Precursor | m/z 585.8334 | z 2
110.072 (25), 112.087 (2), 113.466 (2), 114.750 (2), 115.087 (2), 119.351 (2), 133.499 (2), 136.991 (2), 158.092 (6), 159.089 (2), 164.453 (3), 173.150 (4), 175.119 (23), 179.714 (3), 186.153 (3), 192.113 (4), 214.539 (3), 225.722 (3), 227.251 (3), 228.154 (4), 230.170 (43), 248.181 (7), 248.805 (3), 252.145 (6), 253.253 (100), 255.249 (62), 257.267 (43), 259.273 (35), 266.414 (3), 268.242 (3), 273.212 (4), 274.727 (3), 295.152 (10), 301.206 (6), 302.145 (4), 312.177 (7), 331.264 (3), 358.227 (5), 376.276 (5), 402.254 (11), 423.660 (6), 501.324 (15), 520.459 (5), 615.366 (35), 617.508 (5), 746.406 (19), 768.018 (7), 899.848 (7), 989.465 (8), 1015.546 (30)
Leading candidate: [TMT6plex]-ATVNMLHR
Certainty: 99%
Elemental formula: C47[13C]4H88N15[15N]O13S
Calculated monoisotopic mass: 1169.6542 Da
Precursor error: -1.7 ppm
Matched intensity: 34%
Bonds covered: 7 of 7
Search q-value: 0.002
Taxon: Pisum sativum
Matched peaks: 230.170: tag ion, 615.366: b4, 110.072: immonium H, 175.119: y1, 746.406: b5, 501.324: b3, 402.254: b2, 295.152: y2-NH3, 312.177: y2, 158.092: y1-NH3, 301.206: b1, 273.212: a1, 112.087: immonium R-NH3

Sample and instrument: The biological source of the sample is Lathyrus oleraceus subsp. oleraceus. Conditions of this sample: material: seed protein isolate. The peptides come from proteins digested with trypsin. Measurements were performed with Q Exactive as the instrument.